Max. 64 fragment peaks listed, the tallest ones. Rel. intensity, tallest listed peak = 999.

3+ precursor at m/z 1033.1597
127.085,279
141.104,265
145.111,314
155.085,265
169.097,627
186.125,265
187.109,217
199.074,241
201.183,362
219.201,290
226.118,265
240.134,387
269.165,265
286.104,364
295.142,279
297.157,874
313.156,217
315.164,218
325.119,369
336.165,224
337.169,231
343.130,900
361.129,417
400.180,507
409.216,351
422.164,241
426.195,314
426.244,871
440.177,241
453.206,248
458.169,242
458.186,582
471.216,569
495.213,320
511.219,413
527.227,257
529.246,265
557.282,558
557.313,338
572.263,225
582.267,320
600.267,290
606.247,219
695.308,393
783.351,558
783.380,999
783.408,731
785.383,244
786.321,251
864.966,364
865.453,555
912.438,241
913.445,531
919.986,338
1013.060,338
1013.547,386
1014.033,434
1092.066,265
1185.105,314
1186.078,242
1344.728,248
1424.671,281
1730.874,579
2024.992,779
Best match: [+42.0106]-SSSGPAAEGEGTPAQPASEK[+304.2054]EPEMPGPR
Est. probability: 90%
Precursor error: -1.3 ppm
Explained intensity: 40%
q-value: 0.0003
Measured neutral mass: 3096.457 Da
Ion assignments:
199.07	b2-H2O
226.12	internal GPA
240.13	internal PAA
286.10	b3-H2O
297.16	internal PAQ
343.13	b4-H2O
361.13	b4
409.22	y4-NH3
426.20	internal PAAEG
426.24	y4
440.18	b5-H2O
458.19	b5
511.22	b6-H2O
557.28	y5
572.26	a7
600.27	b7
783.38	y7
786.32	b9
912.44	y8
919.99	y14-H2O++
1092.07	y18++
1185.11	y20++
1344.73	y9

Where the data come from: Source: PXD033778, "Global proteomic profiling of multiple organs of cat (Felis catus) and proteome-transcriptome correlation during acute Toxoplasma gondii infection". Species sampled: Felis catus. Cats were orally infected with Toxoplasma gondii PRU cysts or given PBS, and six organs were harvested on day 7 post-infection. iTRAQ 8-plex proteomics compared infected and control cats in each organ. Conditions of this sample: time: 7 days post-infection. Digestion protease: trypsin. Acquisition was done on TripleTOF 5600.